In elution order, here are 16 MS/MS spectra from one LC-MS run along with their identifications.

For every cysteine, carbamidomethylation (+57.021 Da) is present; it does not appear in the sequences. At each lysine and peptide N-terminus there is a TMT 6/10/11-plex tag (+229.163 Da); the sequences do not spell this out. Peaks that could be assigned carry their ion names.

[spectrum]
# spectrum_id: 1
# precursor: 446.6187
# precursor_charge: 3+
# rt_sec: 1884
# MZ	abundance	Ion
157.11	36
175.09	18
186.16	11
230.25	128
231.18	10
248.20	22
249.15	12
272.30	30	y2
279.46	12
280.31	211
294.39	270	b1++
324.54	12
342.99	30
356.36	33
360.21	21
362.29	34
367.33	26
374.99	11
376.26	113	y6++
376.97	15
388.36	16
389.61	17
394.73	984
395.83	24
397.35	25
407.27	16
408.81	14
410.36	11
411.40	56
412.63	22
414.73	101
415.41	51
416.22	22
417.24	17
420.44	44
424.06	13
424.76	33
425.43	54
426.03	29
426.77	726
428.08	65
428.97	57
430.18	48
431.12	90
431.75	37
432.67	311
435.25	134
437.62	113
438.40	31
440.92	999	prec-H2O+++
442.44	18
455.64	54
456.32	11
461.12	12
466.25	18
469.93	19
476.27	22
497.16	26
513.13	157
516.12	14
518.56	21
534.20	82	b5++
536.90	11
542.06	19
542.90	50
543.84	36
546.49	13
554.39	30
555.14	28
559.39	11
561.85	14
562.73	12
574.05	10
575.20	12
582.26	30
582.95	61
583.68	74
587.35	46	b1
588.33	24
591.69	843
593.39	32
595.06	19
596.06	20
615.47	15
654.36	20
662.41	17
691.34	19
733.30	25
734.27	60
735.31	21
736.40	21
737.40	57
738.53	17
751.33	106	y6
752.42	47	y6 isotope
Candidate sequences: {"KPPQ[+0.9840]RPR": "high"}

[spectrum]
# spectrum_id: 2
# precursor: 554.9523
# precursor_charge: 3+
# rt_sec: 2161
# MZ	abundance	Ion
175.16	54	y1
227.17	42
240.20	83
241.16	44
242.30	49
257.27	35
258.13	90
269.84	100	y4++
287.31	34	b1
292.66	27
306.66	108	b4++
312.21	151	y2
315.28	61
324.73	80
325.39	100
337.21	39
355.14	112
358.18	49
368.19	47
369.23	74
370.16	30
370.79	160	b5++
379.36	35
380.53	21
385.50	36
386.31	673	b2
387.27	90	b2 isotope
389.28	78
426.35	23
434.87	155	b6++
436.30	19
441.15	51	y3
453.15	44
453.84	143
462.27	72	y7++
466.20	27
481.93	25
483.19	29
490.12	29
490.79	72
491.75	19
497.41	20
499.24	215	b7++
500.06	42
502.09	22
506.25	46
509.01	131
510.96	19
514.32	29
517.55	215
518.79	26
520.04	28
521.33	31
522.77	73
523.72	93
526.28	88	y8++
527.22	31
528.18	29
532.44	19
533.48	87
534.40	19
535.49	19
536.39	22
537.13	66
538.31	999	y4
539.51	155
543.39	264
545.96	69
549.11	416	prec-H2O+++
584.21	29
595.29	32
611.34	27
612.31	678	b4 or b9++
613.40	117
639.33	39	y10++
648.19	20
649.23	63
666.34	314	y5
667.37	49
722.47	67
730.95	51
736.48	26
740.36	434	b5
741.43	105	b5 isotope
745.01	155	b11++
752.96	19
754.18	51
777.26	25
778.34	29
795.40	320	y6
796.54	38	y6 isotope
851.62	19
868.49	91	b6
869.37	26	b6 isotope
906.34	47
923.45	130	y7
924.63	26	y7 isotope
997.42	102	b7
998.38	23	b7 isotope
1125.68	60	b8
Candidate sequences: {"GVPEQQEQPQ[+0.9840]HR": "very high"}

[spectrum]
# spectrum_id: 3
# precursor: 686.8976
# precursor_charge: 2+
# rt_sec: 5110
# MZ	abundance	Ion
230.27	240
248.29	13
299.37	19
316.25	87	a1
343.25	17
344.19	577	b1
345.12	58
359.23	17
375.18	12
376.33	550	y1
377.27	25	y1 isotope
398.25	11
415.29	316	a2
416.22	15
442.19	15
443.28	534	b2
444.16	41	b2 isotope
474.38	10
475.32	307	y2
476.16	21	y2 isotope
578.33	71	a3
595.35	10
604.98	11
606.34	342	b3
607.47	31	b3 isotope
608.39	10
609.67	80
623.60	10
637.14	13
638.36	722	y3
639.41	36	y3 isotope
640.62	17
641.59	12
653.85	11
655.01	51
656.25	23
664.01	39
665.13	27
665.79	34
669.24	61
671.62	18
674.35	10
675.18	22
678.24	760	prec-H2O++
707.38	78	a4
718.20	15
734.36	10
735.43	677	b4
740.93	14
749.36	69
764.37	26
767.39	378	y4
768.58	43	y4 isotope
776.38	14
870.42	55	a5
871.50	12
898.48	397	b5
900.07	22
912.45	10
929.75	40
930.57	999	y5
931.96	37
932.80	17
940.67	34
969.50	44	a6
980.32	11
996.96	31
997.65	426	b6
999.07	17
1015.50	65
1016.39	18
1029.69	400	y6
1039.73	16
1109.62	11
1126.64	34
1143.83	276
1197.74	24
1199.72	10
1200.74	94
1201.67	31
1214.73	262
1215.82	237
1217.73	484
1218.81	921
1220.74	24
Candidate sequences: {"NVYQ[+0.9840]YVK": "very high"}

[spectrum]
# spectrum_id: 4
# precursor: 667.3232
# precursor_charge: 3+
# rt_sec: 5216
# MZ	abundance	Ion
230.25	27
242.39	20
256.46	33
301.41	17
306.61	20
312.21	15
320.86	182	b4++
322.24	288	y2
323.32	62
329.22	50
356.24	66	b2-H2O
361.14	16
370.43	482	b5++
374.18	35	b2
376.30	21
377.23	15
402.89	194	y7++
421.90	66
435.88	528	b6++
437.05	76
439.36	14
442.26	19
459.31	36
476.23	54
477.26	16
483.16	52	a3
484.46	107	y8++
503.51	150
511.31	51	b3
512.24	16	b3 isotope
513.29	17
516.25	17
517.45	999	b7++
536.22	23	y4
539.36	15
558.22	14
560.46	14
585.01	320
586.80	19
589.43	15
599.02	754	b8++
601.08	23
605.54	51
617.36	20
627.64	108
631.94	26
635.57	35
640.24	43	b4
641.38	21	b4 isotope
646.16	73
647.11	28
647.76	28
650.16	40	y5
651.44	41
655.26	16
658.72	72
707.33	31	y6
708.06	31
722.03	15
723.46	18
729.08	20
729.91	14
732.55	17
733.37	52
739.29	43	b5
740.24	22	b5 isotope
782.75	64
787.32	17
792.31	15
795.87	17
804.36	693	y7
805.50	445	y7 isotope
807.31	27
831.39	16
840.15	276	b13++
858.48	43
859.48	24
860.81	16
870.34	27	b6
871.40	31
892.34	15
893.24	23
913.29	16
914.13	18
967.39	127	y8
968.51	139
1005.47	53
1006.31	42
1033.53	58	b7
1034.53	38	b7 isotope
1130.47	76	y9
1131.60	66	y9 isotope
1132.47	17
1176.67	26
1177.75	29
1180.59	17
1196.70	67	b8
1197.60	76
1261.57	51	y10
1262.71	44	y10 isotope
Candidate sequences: {"SGHEVMYYPGNVN[+0.9840]FR": "very high"}

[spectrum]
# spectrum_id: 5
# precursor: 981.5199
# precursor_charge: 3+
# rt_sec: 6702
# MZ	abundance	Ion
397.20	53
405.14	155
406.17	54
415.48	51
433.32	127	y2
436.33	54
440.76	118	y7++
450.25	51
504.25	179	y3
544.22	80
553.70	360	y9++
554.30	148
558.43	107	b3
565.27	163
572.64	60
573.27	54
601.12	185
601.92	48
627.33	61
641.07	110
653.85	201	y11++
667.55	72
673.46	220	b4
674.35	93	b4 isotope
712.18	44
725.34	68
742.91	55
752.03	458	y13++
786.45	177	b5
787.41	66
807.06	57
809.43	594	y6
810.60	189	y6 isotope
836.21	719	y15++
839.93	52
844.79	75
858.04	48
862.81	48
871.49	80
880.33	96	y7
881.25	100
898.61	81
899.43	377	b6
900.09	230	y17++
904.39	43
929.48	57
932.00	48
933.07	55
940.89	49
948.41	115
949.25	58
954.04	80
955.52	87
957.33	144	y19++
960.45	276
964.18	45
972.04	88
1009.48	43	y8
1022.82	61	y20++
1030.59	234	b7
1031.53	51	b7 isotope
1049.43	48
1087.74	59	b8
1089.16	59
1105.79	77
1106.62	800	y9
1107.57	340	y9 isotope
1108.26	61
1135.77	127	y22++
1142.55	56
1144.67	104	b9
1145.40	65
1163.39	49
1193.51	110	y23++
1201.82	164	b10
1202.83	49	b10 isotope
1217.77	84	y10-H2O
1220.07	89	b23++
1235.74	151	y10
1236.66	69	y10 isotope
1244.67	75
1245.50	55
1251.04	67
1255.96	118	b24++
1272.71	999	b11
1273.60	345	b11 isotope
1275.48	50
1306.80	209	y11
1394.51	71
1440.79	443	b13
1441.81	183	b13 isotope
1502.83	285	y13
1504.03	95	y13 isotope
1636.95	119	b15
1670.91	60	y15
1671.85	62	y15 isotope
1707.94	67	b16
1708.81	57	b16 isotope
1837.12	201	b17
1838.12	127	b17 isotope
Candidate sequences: {"NVDDLLMGGGAPAPVAQ[+0.9840]PEAPAHAGK": "very high"}

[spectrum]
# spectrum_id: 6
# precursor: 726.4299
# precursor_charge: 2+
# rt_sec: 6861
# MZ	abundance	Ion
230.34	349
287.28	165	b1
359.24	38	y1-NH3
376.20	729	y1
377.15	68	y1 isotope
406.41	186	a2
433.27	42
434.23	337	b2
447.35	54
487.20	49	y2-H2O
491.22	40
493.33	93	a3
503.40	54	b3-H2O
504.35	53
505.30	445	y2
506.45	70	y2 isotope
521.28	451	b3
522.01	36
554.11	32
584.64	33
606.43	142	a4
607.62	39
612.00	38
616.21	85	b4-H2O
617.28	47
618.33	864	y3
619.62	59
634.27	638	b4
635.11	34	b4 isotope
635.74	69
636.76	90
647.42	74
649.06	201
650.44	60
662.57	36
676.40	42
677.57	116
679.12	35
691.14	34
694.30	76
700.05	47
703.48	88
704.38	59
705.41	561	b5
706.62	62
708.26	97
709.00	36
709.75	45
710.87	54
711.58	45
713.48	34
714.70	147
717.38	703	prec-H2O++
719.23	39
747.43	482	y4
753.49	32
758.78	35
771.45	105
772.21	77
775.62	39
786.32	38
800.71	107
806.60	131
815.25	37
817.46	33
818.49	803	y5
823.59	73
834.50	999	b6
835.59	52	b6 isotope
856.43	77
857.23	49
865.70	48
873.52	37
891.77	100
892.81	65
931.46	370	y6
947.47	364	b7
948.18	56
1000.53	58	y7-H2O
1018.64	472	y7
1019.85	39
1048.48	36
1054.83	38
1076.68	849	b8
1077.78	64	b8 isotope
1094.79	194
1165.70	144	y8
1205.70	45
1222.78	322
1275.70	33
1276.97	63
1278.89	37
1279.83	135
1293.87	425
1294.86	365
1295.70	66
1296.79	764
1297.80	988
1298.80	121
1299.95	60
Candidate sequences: {"GFSLAELQ[+0.9840]K": "very high"}

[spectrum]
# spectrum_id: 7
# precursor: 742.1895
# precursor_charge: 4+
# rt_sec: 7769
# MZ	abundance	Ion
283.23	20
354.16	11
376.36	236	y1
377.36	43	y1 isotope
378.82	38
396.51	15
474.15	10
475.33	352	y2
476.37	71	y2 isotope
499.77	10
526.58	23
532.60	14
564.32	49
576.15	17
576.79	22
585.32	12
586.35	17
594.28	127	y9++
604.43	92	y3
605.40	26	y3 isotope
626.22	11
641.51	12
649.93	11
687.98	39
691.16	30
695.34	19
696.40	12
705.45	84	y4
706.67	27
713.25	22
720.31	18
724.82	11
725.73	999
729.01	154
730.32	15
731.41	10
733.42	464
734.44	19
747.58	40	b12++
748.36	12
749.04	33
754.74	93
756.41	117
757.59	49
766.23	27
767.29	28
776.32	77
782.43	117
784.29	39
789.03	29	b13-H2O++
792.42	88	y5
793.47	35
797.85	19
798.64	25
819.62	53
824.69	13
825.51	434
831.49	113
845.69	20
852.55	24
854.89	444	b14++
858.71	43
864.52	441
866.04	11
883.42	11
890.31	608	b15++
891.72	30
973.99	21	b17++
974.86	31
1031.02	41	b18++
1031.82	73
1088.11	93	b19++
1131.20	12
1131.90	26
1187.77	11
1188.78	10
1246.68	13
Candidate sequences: {"VETGILRPGQ[+0.9840]VITIAPANLSTEVK": "high"}

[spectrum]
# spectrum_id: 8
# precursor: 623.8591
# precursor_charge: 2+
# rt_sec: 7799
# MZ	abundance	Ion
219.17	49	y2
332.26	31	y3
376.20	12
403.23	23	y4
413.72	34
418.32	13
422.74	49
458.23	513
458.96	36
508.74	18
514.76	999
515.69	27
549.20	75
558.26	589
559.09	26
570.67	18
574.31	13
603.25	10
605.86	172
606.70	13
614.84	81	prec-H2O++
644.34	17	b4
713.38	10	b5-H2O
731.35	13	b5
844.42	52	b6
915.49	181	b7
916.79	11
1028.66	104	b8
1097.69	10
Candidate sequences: {"STPESLAISL": "high"}

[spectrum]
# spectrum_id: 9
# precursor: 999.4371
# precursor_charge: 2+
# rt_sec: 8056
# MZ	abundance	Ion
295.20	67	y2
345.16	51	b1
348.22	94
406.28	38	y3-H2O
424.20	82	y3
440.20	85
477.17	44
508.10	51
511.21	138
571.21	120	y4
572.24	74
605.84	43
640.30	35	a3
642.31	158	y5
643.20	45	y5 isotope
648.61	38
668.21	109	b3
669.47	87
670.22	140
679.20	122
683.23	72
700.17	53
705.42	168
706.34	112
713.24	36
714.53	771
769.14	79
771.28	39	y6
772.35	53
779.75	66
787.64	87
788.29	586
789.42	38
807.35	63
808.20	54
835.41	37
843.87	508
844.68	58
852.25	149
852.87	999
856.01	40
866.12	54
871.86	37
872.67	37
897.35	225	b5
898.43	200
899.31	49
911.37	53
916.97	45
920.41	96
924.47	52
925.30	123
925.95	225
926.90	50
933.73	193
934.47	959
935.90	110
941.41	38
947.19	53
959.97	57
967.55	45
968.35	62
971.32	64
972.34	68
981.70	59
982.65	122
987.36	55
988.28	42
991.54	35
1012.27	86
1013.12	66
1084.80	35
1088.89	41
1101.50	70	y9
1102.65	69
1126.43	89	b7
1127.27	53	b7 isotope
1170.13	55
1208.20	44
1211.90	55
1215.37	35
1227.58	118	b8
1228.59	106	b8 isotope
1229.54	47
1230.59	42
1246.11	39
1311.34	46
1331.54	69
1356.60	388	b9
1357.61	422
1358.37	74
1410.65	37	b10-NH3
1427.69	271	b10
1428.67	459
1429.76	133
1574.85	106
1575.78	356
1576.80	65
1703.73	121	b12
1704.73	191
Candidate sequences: {"DYCTQDNTEAFEYL": "very high"}

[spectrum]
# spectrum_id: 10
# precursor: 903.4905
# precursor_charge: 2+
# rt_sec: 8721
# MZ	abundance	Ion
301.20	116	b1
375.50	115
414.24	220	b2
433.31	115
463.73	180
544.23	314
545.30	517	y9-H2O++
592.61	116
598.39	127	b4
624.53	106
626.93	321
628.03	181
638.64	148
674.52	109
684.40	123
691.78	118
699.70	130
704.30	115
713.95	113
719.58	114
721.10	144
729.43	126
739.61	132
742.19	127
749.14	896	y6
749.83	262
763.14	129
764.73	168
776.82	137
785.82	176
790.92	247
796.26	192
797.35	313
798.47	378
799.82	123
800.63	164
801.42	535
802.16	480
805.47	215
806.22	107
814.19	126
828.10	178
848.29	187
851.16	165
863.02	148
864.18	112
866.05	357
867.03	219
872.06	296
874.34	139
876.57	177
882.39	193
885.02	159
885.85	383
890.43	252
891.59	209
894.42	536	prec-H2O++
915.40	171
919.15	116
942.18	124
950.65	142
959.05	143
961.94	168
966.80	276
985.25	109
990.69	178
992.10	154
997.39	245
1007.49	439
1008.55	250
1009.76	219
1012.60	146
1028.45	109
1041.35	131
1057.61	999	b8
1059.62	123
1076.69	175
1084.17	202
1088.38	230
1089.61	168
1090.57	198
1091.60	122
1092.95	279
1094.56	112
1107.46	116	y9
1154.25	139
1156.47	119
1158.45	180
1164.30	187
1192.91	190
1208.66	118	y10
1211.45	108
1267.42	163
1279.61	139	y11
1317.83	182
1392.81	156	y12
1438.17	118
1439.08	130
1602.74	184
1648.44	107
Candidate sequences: {"ALIATGWN[+0.9840]FANLER": "very high"}

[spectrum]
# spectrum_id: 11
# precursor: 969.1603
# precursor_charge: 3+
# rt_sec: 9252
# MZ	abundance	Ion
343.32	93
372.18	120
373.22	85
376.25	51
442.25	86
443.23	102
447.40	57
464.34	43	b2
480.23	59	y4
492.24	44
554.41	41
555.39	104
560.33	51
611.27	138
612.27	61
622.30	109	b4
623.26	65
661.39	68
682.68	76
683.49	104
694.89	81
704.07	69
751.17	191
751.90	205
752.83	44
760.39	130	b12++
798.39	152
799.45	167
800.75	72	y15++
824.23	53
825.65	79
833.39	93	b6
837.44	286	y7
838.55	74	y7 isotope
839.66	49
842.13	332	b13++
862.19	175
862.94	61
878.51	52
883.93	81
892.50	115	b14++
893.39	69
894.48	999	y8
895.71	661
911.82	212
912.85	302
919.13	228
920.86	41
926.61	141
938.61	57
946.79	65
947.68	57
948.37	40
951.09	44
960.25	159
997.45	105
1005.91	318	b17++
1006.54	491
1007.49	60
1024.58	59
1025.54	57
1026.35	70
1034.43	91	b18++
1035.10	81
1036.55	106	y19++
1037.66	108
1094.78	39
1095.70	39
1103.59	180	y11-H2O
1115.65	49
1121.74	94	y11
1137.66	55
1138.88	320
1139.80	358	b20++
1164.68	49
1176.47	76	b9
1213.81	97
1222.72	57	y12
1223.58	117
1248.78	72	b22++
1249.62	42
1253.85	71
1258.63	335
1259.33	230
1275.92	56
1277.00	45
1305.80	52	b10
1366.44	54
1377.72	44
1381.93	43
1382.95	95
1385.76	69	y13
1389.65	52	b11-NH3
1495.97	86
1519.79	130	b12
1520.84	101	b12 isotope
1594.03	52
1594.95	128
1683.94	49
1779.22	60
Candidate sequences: {"AYSAPNLDDETLYTGVAGPLFAAYR as its M+1 isotope": "very high"}

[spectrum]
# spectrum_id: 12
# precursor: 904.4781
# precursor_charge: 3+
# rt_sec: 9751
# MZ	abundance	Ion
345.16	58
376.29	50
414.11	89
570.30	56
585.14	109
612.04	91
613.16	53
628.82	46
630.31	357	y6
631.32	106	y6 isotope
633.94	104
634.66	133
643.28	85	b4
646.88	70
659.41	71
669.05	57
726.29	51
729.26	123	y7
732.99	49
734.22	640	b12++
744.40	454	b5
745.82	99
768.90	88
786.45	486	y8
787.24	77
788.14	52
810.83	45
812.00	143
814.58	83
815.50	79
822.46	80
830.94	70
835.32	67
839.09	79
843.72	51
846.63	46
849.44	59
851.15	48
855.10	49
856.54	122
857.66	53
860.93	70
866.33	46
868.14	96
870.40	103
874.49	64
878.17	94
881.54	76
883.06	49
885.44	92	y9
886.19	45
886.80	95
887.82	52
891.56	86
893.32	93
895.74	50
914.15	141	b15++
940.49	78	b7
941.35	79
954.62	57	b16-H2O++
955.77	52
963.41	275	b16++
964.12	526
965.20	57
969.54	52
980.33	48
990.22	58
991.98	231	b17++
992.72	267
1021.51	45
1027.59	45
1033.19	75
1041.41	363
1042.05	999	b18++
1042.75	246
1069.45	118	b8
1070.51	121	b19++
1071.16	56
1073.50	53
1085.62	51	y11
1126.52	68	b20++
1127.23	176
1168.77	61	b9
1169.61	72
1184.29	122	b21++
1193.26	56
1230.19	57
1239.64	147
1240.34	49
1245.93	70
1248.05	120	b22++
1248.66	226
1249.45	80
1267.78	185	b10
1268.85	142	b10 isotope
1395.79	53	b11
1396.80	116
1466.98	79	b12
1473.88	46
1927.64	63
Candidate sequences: {"DGQLTPVEVVQACSLVGVGIDQPT": "very high"}

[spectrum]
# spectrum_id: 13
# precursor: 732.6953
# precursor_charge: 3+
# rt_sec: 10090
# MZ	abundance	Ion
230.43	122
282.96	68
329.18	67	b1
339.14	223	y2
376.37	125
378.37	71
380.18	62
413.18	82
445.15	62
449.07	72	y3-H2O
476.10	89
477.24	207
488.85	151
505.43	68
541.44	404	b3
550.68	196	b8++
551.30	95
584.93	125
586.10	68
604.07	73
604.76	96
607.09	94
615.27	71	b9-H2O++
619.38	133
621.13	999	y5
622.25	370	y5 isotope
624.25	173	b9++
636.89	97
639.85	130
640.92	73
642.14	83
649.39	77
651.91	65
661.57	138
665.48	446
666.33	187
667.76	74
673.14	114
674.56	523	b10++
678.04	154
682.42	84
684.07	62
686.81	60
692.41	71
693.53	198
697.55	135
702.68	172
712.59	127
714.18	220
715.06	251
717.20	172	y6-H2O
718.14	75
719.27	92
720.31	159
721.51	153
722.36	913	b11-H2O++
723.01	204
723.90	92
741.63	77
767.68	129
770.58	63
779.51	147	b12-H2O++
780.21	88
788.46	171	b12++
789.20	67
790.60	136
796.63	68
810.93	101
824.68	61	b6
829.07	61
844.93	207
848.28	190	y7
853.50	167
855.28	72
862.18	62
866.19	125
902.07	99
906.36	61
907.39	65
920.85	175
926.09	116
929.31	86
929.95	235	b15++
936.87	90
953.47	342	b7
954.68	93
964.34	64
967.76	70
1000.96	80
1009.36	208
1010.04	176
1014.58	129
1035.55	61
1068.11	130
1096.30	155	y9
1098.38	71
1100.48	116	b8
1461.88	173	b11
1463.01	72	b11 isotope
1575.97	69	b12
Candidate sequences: {"VLVPEGEFFTLNPGQCC": "very high"}

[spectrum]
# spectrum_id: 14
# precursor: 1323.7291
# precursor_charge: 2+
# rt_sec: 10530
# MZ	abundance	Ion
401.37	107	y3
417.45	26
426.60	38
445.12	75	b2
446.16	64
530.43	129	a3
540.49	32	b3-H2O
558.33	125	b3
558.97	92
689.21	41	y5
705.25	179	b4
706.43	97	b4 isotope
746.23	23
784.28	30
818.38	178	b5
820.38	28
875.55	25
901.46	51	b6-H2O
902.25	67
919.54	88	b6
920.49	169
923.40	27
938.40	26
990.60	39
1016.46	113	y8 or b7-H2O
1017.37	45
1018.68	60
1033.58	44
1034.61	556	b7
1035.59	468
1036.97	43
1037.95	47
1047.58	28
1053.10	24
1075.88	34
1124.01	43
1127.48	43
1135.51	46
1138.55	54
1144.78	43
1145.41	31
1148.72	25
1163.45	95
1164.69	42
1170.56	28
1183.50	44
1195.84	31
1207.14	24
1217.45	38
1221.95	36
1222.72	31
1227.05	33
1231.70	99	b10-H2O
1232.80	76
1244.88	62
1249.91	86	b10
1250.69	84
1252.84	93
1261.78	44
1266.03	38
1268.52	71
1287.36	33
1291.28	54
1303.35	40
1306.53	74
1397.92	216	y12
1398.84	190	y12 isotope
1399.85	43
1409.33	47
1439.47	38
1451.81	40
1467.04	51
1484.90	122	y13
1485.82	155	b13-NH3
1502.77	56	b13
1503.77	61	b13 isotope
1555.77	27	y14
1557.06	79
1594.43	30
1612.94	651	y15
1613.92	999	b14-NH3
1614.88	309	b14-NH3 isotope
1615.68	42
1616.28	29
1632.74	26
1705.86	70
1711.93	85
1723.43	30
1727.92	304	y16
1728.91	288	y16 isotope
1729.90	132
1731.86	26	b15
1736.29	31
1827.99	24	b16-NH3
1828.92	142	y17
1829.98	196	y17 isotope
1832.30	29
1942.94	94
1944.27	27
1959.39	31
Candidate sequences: {"NTIFLTN[+0.9840]GASPGVQTILQCLIR": "very high"}

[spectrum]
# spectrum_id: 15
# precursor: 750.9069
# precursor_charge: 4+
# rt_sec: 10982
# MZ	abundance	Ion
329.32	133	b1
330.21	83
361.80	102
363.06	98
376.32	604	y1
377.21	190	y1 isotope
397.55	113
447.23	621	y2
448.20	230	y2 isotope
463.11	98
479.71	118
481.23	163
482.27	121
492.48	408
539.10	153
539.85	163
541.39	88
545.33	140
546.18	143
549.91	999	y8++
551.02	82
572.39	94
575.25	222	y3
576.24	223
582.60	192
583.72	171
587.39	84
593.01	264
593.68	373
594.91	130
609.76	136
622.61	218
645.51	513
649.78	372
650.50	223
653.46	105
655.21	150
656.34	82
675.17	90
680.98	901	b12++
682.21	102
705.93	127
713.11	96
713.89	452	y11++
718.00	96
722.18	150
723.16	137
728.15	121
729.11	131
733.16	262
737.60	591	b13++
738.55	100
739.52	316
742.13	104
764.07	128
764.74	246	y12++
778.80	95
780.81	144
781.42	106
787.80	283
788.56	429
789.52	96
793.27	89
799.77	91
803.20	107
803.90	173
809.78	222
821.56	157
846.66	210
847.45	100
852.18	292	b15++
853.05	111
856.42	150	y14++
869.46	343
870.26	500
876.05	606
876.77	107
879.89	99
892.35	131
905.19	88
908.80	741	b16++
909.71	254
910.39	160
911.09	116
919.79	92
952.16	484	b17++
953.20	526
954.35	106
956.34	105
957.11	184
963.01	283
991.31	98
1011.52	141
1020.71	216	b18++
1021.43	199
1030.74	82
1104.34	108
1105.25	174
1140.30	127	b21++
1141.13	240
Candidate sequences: {"VPASAYSAIEAALTQLSDPAAFQAK with a sodium ion in place of a proton (+21.982 Da); the site is not settled": "high"}

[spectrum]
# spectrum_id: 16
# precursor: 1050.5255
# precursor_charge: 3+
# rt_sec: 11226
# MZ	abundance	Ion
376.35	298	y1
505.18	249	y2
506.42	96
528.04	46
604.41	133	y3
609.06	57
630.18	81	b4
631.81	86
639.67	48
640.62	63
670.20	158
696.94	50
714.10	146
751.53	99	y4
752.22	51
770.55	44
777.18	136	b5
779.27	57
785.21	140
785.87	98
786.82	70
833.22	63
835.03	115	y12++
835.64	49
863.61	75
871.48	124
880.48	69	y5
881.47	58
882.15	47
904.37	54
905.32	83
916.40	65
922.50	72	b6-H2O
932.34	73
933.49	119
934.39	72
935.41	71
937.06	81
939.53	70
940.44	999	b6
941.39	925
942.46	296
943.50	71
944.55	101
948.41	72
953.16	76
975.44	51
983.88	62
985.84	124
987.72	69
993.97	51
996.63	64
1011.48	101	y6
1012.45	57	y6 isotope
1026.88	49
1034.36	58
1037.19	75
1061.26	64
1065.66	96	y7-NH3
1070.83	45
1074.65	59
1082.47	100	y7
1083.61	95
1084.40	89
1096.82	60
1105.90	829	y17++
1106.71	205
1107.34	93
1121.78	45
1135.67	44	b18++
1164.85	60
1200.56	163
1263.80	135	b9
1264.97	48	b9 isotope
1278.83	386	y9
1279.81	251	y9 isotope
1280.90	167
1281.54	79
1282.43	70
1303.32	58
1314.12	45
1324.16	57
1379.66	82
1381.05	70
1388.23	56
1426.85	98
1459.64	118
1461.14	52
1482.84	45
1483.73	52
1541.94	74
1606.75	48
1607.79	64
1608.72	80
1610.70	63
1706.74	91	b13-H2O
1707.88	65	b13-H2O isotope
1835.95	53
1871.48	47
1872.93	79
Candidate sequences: {"N[+0.9840]GDIFYPPEFAQDFPVAMEFVEK": "high"}

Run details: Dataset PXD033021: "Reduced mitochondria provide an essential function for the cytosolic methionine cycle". Biological source: Paratrimastix pyriformis. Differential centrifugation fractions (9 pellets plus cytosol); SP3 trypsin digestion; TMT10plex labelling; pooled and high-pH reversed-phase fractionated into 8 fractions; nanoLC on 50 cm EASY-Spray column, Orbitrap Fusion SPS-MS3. Proteolytic enzyme: trypsin. Fragmentation was carried out by CID, with Orbitrap Fusion as the instrument. The fragment scans are low resolution (about ±0.5 m/z).